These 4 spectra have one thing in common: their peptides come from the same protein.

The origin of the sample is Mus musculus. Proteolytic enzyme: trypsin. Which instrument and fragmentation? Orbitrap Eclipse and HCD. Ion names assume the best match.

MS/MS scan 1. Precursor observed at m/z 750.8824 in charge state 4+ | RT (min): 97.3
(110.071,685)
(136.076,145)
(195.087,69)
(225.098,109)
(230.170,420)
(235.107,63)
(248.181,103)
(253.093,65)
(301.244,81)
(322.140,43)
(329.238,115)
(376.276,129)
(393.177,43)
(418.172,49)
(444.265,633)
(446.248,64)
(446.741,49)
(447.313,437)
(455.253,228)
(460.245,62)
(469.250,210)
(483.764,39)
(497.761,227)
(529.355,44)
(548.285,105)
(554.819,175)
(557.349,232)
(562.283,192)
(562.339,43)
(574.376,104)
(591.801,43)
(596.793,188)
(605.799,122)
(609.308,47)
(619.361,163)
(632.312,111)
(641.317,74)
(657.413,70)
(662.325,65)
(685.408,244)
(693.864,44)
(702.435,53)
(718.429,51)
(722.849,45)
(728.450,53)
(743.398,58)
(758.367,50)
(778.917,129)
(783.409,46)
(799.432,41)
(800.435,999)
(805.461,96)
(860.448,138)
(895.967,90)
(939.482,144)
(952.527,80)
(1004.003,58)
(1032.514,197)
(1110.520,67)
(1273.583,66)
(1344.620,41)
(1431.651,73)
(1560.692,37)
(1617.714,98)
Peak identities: 376.28: y1; 447.31: y2; 562.34: y3; 619.36: y4; 718.43: y5; 805.46: y6; 952.53: y7; 554.82: y8^2+; 693.86: y10^2+; 743.40: y11^2+; 778.92: y12^2+; 860.45: y13^2+; 895.97: y14^2+; 939.48: y15^2+; 1004.00: y16^2+; 1032.51: y17^2+; 329.24: b1; 444.27: b2; 557.35: b3; 685.41: b4; 800.44: b5; 469.25: b6^2+; 497.76: b7^2+; 562.28: b8^2+; 605.80: b9^2+; 641.32: b10^2+; 722.85: b11^2+; 758.37: b12^2+; 783.41: b5-NH3; 460.25: b6-H2O^2+; 596.79: b9-H2O^2+; 632.31: b10-H2O^2+; 301.24: a1; 529.36: a3; 657.41: a4; 195.09: HG internal; 225.10: DH-CO internal; 235.11: AY internal; 253.09: DH internal; 322.14: SAY internal; 393.18: SAYA internal; 110.07: immonium H; 136.08: immonium Y; 230.17: cleaved tag
Call: [TMT6plex]-VDLQDHGESAYAVYDRFSVGDAK[TMT6plex] - 99%

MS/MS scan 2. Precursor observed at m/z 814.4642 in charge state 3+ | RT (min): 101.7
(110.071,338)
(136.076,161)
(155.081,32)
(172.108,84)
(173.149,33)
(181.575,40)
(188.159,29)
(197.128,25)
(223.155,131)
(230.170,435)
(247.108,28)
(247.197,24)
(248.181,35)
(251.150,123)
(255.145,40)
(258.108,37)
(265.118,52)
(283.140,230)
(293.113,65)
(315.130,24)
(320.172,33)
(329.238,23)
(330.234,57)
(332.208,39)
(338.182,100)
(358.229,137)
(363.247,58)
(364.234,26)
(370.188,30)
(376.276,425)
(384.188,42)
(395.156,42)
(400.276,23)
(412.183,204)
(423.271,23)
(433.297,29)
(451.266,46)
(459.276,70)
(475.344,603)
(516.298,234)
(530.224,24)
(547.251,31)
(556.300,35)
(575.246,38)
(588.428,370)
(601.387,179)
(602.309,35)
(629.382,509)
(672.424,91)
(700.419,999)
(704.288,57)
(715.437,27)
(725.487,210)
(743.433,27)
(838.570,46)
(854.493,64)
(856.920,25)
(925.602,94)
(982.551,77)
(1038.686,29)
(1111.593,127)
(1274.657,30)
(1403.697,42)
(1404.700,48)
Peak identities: 376.28: y1; 475.34: y2; 588.43: y3; 725.49: y4; 363.25: y4^2+; 838.57: y5; 925.60: y6; 1038.69: y7; 358.23: b1; 459.28: b2; 516.30: b3; 629.38: b4; 700.42: b5; 854.49: b7; 982.55: b8; 1111.59: b9; 1274.66: b10; 1403.70: b11; 330.23: a1; 601.39: a4; 672.42: a5; 155.08: PG internal; 223.16: LH-CO internal; 251.15: LH internal; 258.11: QE internal; 265.12: EY-CO internal; 283.14: PGQ internal; 293.11: EY internal; 315.13: GQE internal; 320.17: SLH-H2O internal; 338.18: SLH internal; 364.23: LHI internal; 412.18: PGQE internal; 451.27: ISLH internal; 575.25: PGQEY internal; 704.29: PGQEYE internal; 110.07: immonium H; 136.08: immonium Y; 230.17: cleaved tag; 1404.70: b11 iso1
Call: [TMT6plex]-QTGLAPGQEYEISLHIVK[TMT6plex] - 99%

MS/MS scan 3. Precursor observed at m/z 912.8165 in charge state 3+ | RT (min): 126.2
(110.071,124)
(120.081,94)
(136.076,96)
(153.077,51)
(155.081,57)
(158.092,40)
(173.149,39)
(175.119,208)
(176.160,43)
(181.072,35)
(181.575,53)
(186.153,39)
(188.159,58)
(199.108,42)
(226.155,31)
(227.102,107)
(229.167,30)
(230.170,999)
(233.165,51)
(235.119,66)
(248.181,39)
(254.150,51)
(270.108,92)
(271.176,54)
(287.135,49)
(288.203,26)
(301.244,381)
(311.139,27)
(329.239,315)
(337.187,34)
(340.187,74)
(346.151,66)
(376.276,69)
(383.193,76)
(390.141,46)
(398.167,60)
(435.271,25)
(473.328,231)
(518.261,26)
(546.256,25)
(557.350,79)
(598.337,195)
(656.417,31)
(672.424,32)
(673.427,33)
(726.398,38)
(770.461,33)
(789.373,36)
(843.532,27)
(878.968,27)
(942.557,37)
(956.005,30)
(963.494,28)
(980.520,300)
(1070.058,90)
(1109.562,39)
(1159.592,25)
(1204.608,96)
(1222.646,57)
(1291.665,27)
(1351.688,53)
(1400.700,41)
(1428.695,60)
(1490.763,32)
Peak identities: 175.12: y1; 288.20: y2; 435.27: y3; 980.52: y8; 1109.56: y9; 1222.65: y10; 1351.69: y11; 1204.61: y21^2+; 329.24: b1; 598.34: b4; 726.40: b5; 878.97: b14^2+; 956.01: b16^2+; 1070.06: b18^2+; 158.09: y1-NH3; 271.18: y2-NH3; 963.49: y8-NH3; 1490.76: y12-NH3; 301.24: a1; 155.08: PG internal; 199.11: EP-CO internal; 227.10: EP internal; 254.15: PGV internal; 270.11: PGD internal; 311.14: YF internal; 340.19: LEP internal; 383.19: EPGV internal; 398.17: PGDQ internal; 546.26: PGVEY internal; 120.08: immonium F; 136.08: immonium Y; 230.17: cleaved tag
Call: [TMT6plex]-VPGDQTSTTIRELEPGVEYFIR - 99%

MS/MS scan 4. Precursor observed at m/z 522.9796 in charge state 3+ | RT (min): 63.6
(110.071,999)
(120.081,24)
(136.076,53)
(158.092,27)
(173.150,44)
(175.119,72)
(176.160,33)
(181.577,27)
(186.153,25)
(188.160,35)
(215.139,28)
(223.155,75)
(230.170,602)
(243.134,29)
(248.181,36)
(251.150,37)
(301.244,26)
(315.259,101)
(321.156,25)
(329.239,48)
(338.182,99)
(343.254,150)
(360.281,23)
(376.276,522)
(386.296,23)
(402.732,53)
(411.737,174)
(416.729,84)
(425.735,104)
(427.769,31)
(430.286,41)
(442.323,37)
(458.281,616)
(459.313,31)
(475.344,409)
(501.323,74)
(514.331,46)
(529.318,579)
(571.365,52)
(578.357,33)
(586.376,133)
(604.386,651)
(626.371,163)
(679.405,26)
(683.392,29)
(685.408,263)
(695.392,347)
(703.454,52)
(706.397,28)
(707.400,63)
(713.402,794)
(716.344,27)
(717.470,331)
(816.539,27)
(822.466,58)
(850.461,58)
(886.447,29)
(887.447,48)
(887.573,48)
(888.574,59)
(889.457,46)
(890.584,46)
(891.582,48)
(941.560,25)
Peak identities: 376.28: y1; 475.34: y2; 604.39: y3; 717.47: y4; 427.77: y5^2+; 941.56: y6; 343.25: b1; 458.28: b2; 529.32: b3; 626.37: b4; 713.40: b5; 850.46: b6; 425.74: b6^2+; 586.38: y3-H2O; 695.39: b5-H2O; 416.73: b6-H2O^2+; 315.26: a1; 430.29: a2; 501.32: a3; 685.41: a5; 822.47: a6; 215.14: IE-CO internal; 223.16: HI-CO internal; 243.13: IE internal; 251.15: HI internal; 338.18: SHI internal; 110.07: immonium H; 230.17: cleaved tag
Call: [TMT6plex]-LDAPSHIEVK[TMT6plex] - 99%

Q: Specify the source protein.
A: Tenascin (Tnc, Q80YX1).